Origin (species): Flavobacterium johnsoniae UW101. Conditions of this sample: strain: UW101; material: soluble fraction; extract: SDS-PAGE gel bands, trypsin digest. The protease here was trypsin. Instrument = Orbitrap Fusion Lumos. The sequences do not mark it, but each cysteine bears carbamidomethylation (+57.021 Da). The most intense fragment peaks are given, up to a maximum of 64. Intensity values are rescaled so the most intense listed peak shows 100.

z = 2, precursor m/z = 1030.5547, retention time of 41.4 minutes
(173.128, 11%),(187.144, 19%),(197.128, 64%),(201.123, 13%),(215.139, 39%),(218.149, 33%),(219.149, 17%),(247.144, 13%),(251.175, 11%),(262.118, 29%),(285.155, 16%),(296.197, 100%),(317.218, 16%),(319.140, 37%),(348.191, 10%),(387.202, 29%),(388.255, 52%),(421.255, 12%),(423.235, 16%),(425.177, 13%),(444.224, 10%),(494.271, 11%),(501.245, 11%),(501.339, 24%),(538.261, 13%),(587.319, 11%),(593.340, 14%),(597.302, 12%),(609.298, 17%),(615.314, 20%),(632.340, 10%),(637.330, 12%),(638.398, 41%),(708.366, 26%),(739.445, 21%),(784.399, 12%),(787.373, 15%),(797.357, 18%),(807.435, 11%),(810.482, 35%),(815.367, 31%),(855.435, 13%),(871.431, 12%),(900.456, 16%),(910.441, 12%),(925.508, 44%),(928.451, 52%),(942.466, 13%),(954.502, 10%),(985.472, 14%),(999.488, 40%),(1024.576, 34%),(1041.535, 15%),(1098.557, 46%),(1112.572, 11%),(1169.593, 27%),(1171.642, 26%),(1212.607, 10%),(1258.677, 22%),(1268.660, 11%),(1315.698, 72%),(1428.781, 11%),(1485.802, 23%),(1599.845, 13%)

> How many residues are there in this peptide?
It has 20 residues.

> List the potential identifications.
ITVFNGLGSFVDATHIAVAK [99%]

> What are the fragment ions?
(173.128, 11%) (unassigned),(187.144, 19%) (a2),(197.128, 64%) (b2-18),(201.123, 13%) (y2-17),(215.139, 39%) (b2),(218.149, 33%) (y2),(219.149, 17%) (int(VF-28)),(247.144, 13%) (int(VF)),(251.175, 11%) (unassigned),(262.118, 29%) (int(FN)),(285.155, 16%) (int(NGL)),(296.197, 100%) (b3-18),(317.218, 16%) (y3),(319.140, 37%) (int(FNG)),(348.191, 10%) (int(TVF)),(387.202, 29%) (unassigned),(388.255, 52%) (y4),(421.255, 12%) (int(HIAV)),(423.235, 16%) (int(ATHI)),(425.177, 13%) (int(DATH)),(444.224, 10%) (unassigned),(494.271, 11%) (unassigned),(501.245, 11%) (unassigned),(501.339, 24%) (y5),(538.261, 13%) (unassigned),(587.319, 11%) (unassigned),(593.340, 14%) (unassigned),(597.302, 12%) (unassigned),(609.298, 17%) (unassigned),(615.314, 20%) (b6-17),(632.340, 10%) (b6),(637.330, 12%) (unassigned),(638.398, 41%) (y6),(708.366, 26%) (unassigned),(739.445, 21%) (y7),(784.399, 12%) (unassigned),(787.373, 15%) (unassigned),(797.357, 18%) (unassigned),(807.435, 11%) (unassigned),(810.482, 35%) (y8),(815.367, 31%) (unassigned),(855.435, 13%) (unassigned),(871.431, 12%) (unassigned),(900.456, 16%) (unassigned),(910.441, 12%) (unassigned),(925.508, 44%) (y9),(928.451, 52%) (unassigned),(942.466, 13%) (unassigned),(954.502, 10%) (unassigned),(985.472, 14%) (unassigned),(999.488, 40%) (unassigned),(1024.576, 34%) (y10),(1041.535, 15%) (unassigned),(1098.557, 46%) (unassigned),(1112.572, 11%) (unassigned),(1169.593, 27%) (unassigned),(1171.642, 26%) (y11),(1212.607, 10%) (unassigned),(1258.677, 22%) (y12),(1268.660, 11%) (unassigned),(1315.698, 72%) (y13),(1428.781, 11%) (y14),(1485.802, 23%) (y15),(1599.845, 13%) (y16)

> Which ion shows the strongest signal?
The m/z 296.197 peak is b3-18, meaning the first 3 residues (ITV), charge 1+ after loss of water.

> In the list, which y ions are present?
y2, y3, y4, y5, y6, y7, y8, y9, y10, y11, y12, y13, y14, y15 and y16.

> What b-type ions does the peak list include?
b2 and b6.